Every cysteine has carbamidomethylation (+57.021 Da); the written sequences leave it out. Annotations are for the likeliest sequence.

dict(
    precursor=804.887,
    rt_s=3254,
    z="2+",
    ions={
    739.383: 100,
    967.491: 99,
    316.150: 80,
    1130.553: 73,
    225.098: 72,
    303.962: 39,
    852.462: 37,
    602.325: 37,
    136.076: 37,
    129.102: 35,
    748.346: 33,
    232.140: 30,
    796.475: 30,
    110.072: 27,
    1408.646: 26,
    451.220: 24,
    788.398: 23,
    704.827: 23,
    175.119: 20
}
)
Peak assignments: 175.119 -> y1 +R, 232.140 -> y2 +G, 602.325 -> y5 +QEI, 739.383 -> y6 +H, 852.462 -> y7 +I, 967.491 -> y8 +D, 1130.553 -> y9 +Y, 1408.646 -> y11 +DY, 704.827 -> y11 2+, 748.346 -> y12 2+ +S, 316.150 -> b3 +LSD, 110.072 -> immonium H, 136.076 -> immonium Y
Likeliest peptide: LSDYYDIHQEIGR
Est. probability: 99%
PTMs: none | Intensity explained: 74% | Bonds covered: 10 of 12 | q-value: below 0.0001 | Measured neutral mass: 1607.759 Da | Order not fixed by the main ion series: Q9-I11

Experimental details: Derived from Mus musculus. Sample conditions: strain: mHippoE-2; material: hippocampal cell line lysate; extract: RNA pulldown, streptavidin-agarose, biotin elution. Proteolysis was carried out with trypsin. Instrument for these spectra: Q Exactive HF.